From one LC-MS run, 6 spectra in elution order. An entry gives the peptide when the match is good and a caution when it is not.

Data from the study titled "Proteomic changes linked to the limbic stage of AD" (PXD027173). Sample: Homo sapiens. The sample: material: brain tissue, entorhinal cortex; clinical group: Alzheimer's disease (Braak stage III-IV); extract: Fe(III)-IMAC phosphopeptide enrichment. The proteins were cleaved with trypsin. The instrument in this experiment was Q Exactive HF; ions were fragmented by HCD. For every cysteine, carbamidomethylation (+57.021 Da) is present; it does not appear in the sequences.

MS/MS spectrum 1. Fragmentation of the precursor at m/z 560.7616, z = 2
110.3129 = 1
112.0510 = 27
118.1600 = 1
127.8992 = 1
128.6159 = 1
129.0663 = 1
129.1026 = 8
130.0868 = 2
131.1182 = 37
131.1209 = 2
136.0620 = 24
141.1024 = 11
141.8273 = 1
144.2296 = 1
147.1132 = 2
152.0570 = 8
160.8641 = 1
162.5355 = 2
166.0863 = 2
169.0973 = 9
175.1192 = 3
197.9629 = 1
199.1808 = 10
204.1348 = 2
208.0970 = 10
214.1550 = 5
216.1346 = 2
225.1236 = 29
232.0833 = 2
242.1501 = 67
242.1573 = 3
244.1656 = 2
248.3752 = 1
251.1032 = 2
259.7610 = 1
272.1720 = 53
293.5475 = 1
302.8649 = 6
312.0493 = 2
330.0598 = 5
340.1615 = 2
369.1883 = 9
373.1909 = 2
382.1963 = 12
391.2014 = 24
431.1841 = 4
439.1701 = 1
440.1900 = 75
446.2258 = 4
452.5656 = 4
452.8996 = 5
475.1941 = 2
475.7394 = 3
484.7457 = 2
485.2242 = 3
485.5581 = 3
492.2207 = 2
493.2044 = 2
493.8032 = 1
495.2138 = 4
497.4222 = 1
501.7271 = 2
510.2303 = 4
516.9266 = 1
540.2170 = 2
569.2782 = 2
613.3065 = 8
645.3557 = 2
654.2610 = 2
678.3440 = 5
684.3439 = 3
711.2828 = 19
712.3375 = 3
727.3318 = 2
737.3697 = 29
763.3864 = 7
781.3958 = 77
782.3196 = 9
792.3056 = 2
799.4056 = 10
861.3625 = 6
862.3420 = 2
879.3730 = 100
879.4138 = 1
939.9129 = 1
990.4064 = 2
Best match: IQPAGNTS[Phospho]PR
ID confidence: confident, 99%
Next best: none found
Annotated peaks:
- AG internal, 129.0663
- PA-CO internal, 141.1024
- PA internal, 169.0973
- y1, 175.1192
- a2, 214.1550
- b2-NH3, 225.1236
- b2, 242.1501
- y2, 272.1720
- PAGN internal, 340.1615
- y8-H3PO4^2, 391.2014
- y8-H2O^2, 431.1841
- y3, 439.1701
- y8^2, 440.1900
- y9-H2O^2, 495.2138
- y4, 540.2170
- y6-H3PO4, 613.3065
- y5, 654.2610
- y7-H3PO4, 684.3439
- y6, 711.2828
- y8-H3PO4, 781.3958
- y7, 782.3196
- y8-H2O, 861.3625
- y8-NH3, 862.3420
- y8, 879.3730
- y9-NH3, 990.4064

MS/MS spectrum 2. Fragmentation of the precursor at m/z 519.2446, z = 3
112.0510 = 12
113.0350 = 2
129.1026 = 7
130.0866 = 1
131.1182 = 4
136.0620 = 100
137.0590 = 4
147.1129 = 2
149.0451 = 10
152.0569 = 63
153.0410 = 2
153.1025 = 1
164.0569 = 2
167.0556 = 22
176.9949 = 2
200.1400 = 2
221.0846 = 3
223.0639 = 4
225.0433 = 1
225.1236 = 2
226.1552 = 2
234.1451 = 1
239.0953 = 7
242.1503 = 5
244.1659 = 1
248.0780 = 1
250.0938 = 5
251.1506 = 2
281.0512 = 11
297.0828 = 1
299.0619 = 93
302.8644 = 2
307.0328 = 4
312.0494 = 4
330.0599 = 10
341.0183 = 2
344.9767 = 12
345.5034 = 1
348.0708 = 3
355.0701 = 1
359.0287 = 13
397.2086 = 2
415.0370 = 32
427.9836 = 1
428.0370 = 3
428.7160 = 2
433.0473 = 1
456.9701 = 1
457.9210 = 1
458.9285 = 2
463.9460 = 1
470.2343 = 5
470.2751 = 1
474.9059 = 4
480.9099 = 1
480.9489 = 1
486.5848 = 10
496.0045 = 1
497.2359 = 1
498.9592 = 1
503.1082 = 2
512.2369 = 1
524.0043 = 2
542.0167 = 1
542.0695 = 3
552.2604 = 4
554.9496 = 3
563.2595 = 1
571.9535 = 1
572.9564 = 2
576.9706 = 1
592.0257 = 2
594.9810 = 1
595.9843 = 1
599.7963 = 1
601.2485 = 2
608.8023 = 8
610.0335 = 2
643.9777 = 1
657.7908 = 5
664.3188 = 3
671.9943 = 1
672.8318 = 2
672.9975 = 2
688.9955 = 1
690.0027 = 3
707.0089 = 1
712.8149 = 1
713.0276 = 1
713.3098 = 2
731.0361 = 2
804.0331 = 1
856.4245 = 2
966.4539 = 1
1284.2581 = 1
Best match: LQLHES[Phospho]QKDYSK
ID confidence: probable, 90%
Next best: none found
Annotated peaks:
- y1-H2O, 129.1026
- y1-NH3, 130.0866
- y1, 147.1129
- b2-NH3, 225.1236
- y2, 234.1451
- b2, 242.1503
- y3, 397.2086
- prec-H3PO4^3, 486.5848
- y4, 512.2369
- y9-H3PO4^2, 552.2604
- y9^2, 601.2485
- y10-H3PO4^2, 608.8023
- y10^2, 657.7908
- y11-H3PO4^2, 672.8318
- y11-H2O^2, 712.8149
- y11-NH3^2, 713.3098
- y8-H3PO4, 966.4539

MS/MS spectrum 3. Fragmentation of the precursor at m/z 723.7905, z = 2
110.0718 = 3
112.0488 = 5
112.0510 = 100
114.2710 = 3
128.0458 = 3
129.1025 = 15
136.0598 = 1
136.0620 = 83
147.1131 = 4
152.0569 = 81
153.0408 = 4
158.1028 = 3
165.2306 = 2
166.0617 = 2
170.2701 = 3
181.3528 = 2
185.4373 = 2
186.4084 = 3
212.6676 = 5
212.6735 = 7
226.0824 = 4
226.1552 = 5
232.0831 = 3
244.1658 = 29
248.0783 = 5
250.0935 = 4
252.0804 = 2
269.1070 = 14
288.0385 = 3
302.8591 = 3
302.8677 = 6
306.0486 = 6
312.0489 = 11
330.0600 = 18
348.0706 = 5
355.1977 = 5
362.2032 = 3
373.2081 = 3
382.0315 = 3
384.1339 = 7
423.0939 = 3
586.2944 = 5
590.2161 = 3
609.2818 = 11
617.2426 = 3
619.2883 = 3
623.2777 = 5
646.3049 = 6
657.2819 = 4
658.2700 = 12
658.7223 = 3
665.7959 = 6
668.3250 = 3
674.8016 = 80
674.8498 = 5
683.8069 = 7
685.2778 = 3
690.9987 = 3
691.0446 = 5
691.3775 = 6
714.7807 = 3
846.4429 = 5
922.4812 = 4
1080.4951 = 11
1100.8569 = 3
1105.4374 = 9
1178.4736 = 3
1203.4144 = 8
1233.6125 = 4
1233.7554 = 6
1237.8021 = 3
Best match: MHDS[Phospho]HLGSEEPK
ID confidence: confident, 98%
Next best: none found
Annotated peaks:
- H immonium, 110.0718
- y1-H2O, 129.1025
- y1, 147.1131
- y2-H2O, 226.1552
- y2, 244.1658
- b2, 269.1070
- y3-H2O, 355.1977
- y3, 373.2081
- b3, 384.1339
- b5-H3PO4, 590.2161
- y11-H3PO4^2, 609.2818
- y6, 646.3049
- y11^2, 658.2700
- prec-H3PO4^2, 674.8016
- prec-H2O^2, 714.7807
- y10-H3PO4, 1080.4951
- b10-H3PO4, 1105.4374
- y10, 1178.4736
- b10, 1203.4144

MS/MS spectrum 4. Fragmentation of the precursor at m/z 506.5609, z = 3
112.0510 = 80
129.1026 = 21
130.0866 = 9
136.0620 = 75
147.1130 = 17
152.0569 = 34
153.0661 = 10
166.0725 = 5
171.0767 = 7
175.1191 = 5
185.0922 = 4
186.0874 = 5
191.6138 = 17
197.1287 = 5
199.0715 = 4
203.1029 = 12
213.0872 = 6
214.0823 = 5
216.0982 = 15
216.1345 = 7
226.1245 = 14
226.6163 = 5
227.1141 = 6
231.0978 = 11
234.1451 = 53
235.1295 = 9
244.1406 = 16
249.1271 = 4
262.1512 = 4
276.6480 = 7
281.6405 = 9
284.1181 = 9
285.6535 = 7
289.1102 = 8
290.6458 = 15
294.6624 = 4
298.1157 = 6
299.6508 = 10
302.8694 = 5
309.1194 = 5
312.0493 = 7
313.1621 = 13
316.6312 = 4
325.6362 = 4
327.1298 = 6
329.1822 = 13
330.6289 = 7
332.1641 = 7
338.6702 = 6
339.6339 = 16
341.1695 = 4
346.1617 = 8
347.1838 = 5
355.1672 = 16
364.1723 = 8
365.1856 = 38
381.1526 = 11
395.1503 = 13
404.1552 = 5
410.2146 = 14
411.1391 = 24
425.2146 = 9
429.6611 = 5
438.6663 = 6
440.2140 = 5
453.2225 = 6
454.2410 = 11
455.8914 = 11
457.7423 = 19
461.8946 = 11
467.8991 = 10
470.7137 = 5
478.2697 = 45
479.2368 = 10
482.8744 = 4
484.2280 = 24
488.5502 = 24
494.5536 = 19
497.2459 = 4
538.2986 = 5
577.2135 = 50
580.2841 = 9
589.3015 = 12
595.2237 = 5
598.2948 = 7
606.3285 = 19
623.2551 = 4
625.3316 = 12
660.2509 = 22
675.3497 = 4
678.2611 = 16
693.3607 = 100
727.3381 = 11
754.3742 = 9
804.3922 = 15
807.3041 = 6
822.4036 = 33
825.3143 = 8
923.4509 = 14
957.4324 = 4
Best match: SRS[Phospho]PSTESQLMSK
ID confidence: confident, 99%
Next best: none found
Annotated peaks:
- y1-H2O, 129.1026
- y1-NH3, 130.0866
- y1, 147.1130
- PS internal, 185.0922
- TE-CO internal, 203.1029
- TE-H2O internal, 213.0872
- SQ internal, 216.0982
- y2-H2O, 216.1345
- b2-NH3, 227.1141
- TE internal, 231.0978
- y2, 234.1451
- b2, 244.1406
- b5-H3PO4^2, 249.1271
- b5-H2O^2, 289.1102
- y5-H2O^2, 294.6624
- b5^2, 298.1157
- b6-H3PO4^2, 299.6508
- b3-H3PO4, 313.1621
- SQL internal, 329.1822
- LMS internal, 332.1641
- y6-NH3^2, 338.6702
- b6-H2O^2, 339.6339
- y6^2, 347.1838
- b7-H3PO4^2, 364.1723
- y3, 365.1856
- b7-H2O^2, 404.1552
- b4-H3PO4, 410.2146
- b3, 411.1391
- y8-H2O^2, 453.2225
- y4, 478.2697
- b5-H3PO4, 497.2459
- b5-H2O, 577.2135
- y5-NH3, 589.3015
- b5, 595.2237
- b6-H3PO4, 598.2948
- y5, 606.3285
- y6-H2O, 675.3497
- b6-H2O, 678.2611
- y6, 693.3607
- b7-H3PO4, 727.3381
- y7-H2O, 804.3922
- b7-H2O, 807.3041
- y7, 822.4036
- b7, 825.3143
- y8, 923.4509

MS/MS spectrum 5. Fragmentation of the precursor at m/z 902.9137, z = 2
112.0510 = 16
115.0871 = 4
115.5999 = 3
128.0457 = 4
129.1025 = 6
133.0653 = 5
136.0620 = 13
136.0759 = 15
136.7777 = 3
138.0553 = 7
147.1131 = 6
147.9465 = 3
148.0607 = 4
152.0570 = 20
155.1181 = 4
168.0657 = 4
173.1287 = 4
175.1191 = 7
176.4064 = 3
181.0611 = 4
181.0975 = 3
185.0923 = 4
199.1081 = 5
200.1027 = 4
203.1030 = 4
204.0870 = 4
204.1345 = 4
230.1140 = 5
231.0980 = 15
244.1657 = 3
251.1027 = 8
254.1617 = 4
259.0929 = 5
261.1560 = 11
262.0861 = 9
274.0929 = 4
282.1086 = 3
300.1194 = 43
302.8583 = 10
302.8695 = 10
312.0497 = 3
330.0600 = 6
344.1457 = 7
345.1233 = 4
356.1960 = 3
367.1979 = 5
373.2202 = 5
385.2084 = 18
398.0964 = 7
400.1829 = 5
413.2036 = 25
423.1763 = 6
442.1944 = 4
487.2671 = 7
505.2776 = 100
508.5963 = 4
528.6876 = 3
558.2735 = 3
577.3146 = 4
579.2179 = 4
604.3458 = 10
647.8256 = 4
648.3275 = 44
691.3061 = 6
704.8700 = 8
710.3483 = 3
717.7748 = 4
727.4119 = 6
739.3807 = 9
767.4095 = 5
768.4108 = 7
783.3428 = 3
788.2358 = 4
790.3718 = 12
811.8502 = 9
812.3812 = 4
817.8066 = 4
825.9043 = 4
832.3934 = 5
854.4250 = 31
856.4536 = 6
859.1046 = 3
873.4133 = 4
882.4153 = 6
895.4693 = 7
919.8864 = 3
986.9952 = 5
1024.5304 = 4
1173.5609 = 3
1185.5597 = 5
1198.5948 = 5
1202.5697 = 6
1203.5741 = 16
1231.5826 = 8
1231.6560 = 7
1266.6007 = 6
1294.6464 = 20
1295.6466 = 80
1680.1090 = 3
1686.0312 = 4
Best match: TES[Phospho]LPSSQQYVPFGGK
ID confidence: confident, 98%
Next best: none found
Annotated peaks:
- y1-H2O, 129.1025
- Y immonium, 136.0759
- y1, 147.1131
- a2, 203.1030
- y2, 204.1345
- b2, 231.0980
- y3, 261.1560
- b3-H3PO4, 300.1194
- LPSS internal, 385.2084
- b3, 398.0964
- PSSQ internal, 400.1829
- b4-H3PO4, 413.2036
- y5, 505.2776
- y6, 604.3458
- y12^2, 647.8256
- PSSQQY internal, 691.3061
- y7, 767.4095
- b8-H3PO4, 812.3812
- y8, 895.4693
- b11-H3PO4, 1202.5697
- y12, 1294.6464

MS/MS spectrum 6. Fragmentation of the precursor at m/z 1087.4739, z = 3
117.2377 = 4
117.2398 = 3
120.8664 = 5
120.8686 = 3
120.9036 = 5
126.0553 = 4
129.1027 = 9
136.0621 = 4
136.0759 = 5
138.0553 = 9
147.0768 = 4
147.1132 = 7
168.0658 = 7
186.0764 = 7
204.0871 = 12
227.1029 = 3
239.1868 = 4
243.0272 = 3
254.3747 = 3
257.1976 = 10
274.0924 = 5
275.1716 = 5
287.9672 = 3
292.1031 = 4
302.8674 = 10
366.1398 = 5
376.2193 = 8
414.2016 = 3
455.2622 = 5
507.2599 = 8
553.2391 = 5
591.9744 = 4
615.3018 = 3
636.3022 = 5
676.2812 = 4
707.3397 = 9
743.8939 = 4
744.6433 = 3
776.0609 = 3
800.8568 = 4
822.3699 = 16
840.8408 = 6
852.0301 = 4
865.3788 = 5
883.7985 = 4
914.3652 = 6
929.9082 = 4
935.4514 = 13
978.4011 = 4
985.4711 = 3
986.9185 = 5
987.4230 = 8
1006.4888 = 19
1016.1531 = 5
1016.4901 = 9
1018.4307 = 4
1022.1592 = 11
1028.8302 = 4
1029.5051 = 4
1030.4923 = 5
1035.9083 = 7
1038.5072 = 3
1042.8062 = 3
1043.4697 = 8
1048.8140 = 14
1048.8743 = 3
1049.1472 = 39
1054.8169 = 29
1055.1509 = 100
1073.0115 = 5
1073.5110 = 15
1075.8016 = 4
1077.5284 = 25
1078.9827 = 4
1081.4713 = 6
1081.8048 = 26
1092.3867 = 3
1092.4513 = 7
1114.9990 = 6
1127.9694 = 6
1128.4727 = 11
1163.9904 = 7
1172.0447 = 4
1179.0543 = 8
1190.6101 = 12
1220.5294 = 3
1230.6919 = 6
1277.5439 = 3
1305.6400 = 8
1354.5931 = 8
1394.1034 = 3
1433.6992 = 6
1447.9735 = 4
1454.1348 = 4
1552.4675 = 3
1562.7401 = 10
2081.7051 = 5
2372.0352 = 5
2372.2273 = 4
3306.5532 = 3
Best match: KKS[Phospho]EPSS[Phospho]PDHGSSTIEQDLAALDAEMTQK
ID confidence: likely, 75%
Next best: KKS[Phospho]EPS[Phospho]SPDHGSSTIEQDLAALDAEMTQK, unlikely, 20%
Same sequence; the site is what is uncertain.
Annotated peaks (best match):
- b2^2, 129.1027
- y1, 147.1132
- b3-NH3^2, 204.0871
- EP internal, 227.1029
- b2-H2O, 239.1868
- b2, 257.1976
- y2, 275.1716
- y3, 376.2193
- b4-H3PO4, 455.2622
- y4, 507.2599
- b4, 553.2391
- y5, 636.3022
- y6, 707.3397
- b15-H3PO4^2, 800.8568
- y7, 822.3699
- b15-H2O^2, 840.8408
- b16-H3PO4^2, 865.3788
- b16^2, 914.3652
- y8, 935.4514
- b17^2, 978.4011
- b18-H3PO4^2, 986.9185
- b18-H3PO4^2 iso1, 987.4230
- y9, 1006.4888
- b9-H3PO4, 1018.4307
- b18^2, 1035.9083
- b19-H3PO4^2, 1043.4697
- prec-H3PO4^3, 1054.8169
- prec-H3PO4^3 iso1, 1055.1509
- y20^2, 1073.0115
- y10, 1077.5284
- b20-H3PO4^2, 1078.9827
- prec-H2O^3, 1081.4713
- prec-NH3^3, 1081.8048
- b19^2, 1092.4513
- b20^2, 1127.9694
- b20^2 iso1, 1128.4727
- y22^2, 1179.0543
- y11, 1190.6101
- b23^2, 1277.5439
- y12, 1305.6400
- y25^2, 1354.5931
- b26-H3PO4^2, 1394.1034
- y13, 1433.6992
- y14, 1562.7401